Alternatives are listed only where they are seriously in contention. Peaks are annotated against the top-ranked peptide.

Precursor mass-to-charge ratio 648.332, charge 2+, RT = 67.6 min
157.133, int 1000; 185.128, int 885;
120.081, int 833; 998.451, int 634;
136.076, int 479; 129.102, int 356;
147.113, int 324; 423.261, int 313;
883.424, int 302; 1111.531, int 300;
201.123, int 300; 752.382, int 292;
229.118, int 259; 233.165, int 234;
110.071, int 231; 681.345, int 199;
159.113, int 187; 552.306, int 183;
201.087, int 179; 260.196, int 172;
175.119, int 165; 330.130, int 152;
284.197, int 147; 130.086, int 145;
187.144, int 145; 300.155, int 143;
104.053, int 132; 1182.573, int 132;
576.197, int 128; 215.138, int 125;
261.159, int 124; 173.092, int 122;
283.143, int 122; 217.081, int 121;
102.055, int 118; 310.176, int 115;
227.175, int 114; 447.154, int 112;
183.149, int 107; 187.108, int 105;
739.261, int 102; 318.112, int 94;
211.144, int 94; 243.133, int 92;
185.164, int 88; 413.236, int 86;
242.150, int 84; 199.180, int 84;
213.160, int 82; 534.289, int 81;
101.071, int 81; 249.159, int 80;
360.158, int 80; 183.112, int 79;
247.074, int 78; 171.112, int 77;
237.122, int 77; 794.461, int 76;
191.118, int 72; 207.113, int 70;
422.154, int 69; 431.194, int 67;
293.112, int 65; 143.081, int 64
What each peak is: 147.113 = y(1) +K, 260.196 = y(2) +L, 423.261 = y(3) +Y, 552.306 = y(4) +E, 681.345 = y(5) +E, 752.382 = y(6) +A, 883.424 = y(7) +M, 998.451 = y(8) +D, 1111.531 = y(9) +I, 1182.573 = y(10) +A, 185.128 = b(2) +LA, 413.236 = b(4) +ID, 129.102 = y(1)-H2O, 130.086 = y(1)-NH3, 534.289 = y(4)-H2O, 157.133 = a(2), 173.092 = internal AE-CO, 201.087 = internal AE, 201.123 = internal ID-CO, 229.118 = internal ID, 247.074 = internal DM, 293.112 = internal EY, 300.155 = internal AID, 318.112 = internal DMA, 330.130 = internal AEE, 360.158 = internal IDM, 422.154 = internal EEY, 431.194 = internal AIDM, 447.154 = internal DMAE, 102.055 = imm. E, 104.053 = imm. M, 136.076 = imm. Y
Best match: LAIDMAEEYLK [99%]
Precursor neutral mass: 1294.649 Da; Residues the ladder does not order: none

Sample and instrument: Sample from Drosophila melanogaster. Peptides were generated by digestion with trypsin. Acquisition: HCD on Q Exactive.